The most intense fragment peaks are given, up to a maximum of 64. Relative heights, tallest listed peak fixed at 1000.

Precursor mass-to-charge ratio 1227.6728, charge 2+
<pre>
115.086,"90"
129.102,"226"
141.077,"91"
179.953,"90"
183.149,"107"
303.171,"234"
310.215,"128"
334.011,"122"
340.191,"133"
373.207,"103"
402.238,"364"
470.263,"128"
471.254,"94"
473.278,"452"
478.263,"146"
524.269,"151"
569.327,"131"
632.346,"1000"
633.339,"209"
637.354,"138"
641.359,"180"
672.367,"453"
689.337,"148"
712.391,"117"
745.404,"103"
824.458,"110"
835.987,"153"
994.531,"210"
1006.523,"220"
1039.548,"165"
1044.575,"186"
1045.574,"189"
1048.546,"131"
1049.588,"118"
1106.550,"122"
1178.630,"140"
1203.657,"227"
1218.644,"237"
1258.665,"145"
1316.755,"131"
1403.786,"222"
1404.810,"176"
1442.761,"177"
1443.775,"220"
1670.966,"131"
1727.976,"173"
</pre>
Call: STAPLVSWAVAIVDEALVPKEMK
Est. probability: 90%
Modified residues: none
Elemental formula: C112H184N26O33S
Calculated monoisotopic mass: 2453.3240 Da
Share of listed intensity explained: 31%
Bond coverage: 6 of 22
Protein's organism: Akkermansia muciniphila
Observed mass: 2453.331 Da
Fragment assignments:
129.102,y1-H2O
310.215,int. PLV
470.263,b5
569.327,b6
632.346,y5
994.531,b10-H2O
1044.575,y9
1045.574,y9 isotope
1049.588,y19++
1218.644,parent-H2O++
1258.665,y11

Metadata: Derived from Akkermansia muciniphila ATCC BAA-835. Sample conditions: strain: MucT (ATCC BAA-835); material: cells; medium: basal medium; treatment: vehicle control; time: 21 h. Protease used: trypsin. The instrument in this experiment was Orbitrap Exploris 480; ions were fragmented by HCD.